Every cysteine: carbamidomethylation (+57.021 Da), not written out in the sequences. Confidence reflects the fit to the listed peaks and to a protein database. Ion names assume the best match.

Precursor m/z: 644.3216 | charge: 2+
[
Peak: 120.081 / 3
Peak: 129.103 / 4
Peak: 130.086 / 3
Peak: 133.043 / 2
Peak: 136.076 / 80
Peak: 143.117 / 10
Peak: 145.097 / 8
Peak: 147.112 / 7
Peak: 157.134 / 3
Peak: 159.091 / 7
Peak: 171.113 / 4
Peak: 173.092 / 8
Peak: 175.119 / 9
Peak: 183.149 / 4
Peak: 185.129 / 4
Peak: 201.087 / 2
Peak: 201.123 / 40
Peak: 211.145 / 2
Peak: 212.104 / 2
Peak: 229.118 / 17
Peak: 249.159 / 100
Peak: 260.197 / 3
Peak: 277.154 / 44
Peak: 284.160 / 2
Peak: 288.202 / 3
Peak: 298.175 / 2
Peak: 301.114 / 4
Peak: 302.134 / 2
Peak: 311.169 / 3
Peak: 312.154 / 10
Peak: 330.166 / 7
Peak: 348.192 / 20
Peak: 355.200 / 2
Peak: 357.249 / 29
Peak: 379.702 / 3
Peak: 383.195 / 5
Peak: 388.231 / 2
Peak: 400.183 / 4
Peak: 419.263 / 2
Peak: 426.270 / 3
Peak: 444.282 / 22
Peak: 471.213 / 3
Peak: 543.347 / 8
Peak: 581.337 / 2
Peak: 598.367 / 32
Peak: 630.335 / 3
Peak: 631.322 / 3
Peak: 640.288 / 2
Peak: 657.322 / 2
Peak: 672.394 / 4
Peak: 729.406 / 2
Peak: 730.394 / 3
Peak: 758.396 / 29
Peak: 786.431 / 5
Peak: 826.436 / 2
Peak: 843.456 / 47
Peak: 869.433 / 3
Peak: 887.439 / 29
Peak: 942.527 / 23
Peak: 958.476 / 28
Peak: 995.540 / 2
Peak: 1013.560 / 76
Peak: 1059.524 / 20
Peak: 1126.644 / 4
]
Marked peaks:
ion	m/z
y1	175.119
y2	288.202
y5	598.367
y6	758.396
y6++	379.702
y7	887.439
y8	958.476
y9	1059.524
b2	229.118
b3	330.166
y5-NH3	581.337
y7-H2O	869.433
b3-H2O	312.154
b4-H2O	383.195
a2	201.123
TAE internal	302.134
PNV internal	311.169
imm C(cam)	133.043
Assignment: DLTAECPNVLR (confident, 99%)
Mods: only the fixed ones; Intensity explained: 30%; Backbone bonds with an ion: 7 of 10; From protein: Thaumatin-like protein (OLEA9_A012647, A0A8S0RI49); Observed mass: 1286.629 Da

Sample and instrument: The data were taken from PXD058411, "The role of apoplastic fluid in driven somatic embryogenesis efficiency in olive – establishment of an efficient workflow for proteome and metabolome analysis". The sample comes from Olea europaea subsp. europaea. Recorded for this sample: strain: cultivar Galega vulgar, embryogenic line; material: conditioned culture medium (secretome). Proteins were digested with trypsin. Instrument for these spectra: Orbitrap Exploris 240.